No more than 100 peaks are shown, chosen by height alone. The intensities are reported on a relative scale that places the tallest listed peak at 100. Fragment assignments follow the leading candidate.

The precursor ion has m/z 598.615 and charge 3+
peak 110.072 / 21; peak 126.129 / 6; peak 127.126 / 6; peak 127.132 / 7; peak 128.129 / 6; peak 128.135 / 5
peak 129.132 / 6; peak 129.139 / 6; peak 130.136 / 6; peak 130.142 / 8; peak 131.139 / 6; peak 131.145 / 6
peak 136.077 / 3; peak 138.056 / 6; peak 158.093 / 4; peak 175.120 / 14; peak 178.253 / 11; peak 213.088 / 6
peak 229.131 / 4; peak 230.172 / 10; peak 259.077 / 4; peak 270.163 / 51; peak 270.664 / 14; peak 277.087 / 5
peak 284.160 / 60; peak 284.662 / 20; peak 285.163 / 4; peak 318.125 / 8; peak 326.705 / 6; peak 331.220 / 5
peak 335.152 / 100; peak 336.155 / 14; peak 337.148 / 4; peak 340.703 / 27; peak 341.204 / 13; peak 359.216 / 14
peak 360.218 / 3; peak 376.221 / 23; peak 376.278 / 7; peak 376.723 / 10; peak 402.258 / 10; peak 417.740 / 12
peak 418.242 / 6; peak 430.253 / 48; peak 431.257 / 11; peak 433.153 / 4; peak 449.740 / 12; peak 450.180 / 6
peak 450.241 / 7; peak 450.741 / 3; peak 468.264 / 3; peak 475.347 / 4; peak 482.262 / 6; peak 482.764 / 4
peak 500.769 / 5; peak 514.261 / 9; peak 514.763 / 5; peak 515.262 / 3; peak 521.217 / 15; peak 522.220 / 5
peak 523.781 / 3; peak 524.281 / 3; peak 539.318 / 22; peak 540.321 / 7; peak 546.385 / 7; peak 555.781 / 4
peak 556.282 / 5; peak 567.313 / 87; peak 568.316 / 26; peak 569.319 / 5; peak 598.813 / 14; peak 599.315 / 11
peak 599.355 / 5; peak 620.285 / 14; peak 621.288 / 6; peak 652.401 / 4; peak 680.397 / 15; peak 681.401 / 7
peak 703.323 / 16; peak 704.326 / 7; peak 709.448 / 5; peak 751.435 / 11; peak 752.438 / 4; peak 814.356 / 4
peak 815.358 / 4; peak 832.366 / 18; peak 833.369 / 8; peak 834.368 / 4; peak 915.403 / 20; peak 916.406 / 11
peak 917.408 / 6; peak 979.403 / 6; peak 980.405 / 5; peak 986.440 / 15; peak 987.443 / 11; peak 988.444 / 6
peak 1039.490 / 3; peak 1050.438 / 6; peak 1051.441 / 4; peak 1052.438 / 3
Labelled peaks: 110.072 -> immonium H, 126.129 -> reporter ion, 127.126 -> reporter ion, 127.132 -> reporter ion, 128.129 -> reporter ion, 128.135 -> reporter ion, 129.132 -> reporter ion, 129.139 -> reporter ion, 130.136 -> reporter ion, 130.142 -> reporter ion, 131.139 -> reporter ion, 131.145 -> reporter ion, 158.093 -> y1-NH3, 175.120 -> y1, 230.172 -> cleaved tag, 259.077 -> internal M[Oxidation]E-H2O, 277.087 -> internal M[Oxidation]E, 284.160 -> b3^2, 284.662 -> b3^2 M+1, 285.163 -> b3^2 M+2, 318.125 -> y2-NH3, 331.220 -> a1, 335.152 -> y2, 336.155 -> y2 M+1, 340.703 -> b4^2, 341.204 -> b4^2 M+1, 359.216 -> b1, 360.218 -> b1 M+1, 376.221 -> b5^2, 376.723 -> b5^2 M+1, 402.258 -> a2, 430.253 -> b2, 431.257 -> b2 M+1, 433.153 -> y3-NH3, 449.740 -> b6^2, 450.180 -> y3, 450.241 -> b6^2 M+1, 450.741 -> b6^2 M+2, 514.261 -> b7^2, 514.763 -> b7^2 M+1, 515.262 -> b7^2 M+2, 521.217 -> y4, 522.220 -> y4 M+1, 539.318 -> a3, 540.321 -> a3 M+1, 567.313 -> b3, 568.316 -> b3 M+1, 569.319 -> b3 M+2, 620.285 -> y5, 621.288 -> y5 M+1, 652.401 -> a4, 680.397 -> b4, 681.401 -> b4 M+1, 703.323 -> y6-CH4SO, 704.326 -> y6-CH4SO M+1, 751.435 -> b5, 752.438 -> b5 M+1, 832.366 -> y7-CH4SO, 833.369 -> y7-CH4SO M+1, 834.368 -> y7-CH4SO M+2, 979.403 -> y8-CH4SO, 980.405 -> y8-CH4SO M+1, 1050.438 -> y9-CH4SO, 1051.441 -> y9-CH4SO M+1, 1052.438 -> y9-CH4SO M+2
Likeliest peptide: [TMT6plex]-EAHLAM[Oxidation]EM[Oxidation]VADC[Carbamidomethyl]R (prob. 99%)
Theoretical neutral mass: 1792.8109 Da
Cleavages seen: 12 of 12
Protein's organism: Desulfitobacterium hafniense
Stretches of unproven order: none

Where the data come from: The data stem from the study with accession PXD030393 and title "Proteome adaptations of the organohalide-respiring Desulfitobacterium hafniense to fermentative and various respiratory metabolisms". Species: Desulfitobacterium hafniense DCB-2. Recorded for this sample: strain: DCB-2; material: cells; extract: OFF-Gel peptide fraction; fraction: 02. Protease for the digest: trypsin. Which instrument and fragmentation? Orbitrap Fusion Lumos and HCD.